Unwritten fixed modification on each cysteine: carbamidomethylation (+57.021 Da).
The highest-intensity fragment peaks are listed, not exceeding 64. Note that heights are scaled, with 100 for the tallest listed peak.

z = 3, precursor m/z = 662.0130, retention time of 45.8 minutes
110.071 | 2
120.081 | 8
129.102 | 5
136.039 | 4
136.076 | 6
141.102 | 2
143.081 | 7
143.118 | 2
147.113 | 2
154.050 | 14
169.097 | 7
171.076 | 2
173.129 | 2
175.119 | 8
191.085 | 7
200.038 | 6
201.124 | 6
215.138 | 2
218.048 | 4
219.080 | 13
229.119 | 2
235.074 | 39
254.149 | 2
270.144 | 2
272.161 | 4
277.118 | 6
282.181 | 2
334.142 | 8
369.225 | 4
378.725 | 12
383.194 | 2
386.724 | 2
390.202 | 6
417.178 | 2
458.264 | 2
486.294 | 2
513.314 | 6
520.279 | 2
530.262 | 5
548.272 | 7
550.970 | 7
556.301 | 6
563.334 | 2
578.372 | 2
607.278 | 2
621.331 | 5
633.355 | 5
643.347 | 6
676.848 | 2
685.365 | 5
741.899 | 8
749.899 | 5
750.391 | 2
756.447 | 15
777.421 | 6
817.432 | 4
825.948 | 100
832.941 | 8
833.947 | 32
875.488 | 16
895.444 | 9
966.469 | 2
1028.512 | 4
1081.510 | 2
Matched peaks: y1 (175.119) | y4 (513.314) | y6 (756.447) | y6²⁺ (378.725) | y10²⁺ (621.331) | y11²⁺ (685.365) | y12²⁺ (741.899) | y13²⁺ (777.421) | y14²⁺ (825.948) | y14³⁺ (550.970) | y15²⁺ (875.488) | b2 (235.074) | b3 (334.142) | y11-NH3²⁺ (676.848) | y14-NH3²⁺ (817.432) | b2-CH4SO (171.076) | b3-CH4SO (270.144) | PA-CO internal (141.102) | PA internal (169.097) | LD-CO internal (201.124) | LD internal (229.119) | PAL internal (282.181)
Peptide call: SM[Oxidation]VPALQQELDSRPQLR
Probability correct: 99%
Also possible: -
PTMs: oxidation on M2
Calculated mass: 1983.0208 Da
Intensity explained: 55%
Observed mass: 1983.017 Da
Order not fixed by the main ion series: S1-M2, Q8-D11, S12-R13, P14-L16

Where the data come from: The sample material stems from Homo sapiens. The technique used to fragment the peptides was HCD.